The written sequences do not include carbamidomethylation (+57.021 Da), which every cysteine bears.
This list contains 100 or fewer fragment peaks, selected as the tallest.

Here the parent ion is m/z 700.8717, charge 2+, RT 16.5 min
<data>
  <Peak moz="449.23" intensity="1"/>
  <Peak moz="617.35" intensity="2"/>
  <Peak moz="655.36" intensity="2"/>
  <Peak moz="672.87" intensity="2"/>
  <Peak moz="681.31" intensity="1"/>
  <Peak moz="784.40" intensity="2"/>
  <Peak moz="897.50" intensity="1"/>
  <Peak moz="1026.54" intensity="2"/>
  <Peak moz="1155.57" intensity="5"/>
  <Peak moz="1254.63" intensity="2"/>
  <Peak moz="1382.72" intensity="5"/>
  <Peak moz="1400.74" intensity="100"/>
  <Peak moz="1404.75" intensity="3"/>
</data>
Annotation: 617.35: y5 | 655.36: b5 | 784.40: b6 | 1026.54: b8 | 1155.57: b9 | 1254.63: b10
Rank 1: RQLQEELEEVK (0.90)
Modified residues: none | Share of listed intensity explained: 11% | Taxon: Homo sapiens | Neutral mass: 1399.729 Da | Residues whose order the peaks leave open: R1-E5, L7-E8

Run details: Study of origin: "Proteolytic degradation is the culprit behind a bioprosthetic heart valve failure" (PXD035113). Taxon: Homo sapiens. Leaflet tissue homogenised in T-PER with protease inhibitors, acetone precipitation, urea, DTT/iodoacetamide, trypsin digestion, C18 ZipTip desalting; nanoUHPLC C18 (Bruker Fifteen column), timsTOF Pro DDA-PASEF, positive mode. The proteins underwent trypsin digestion.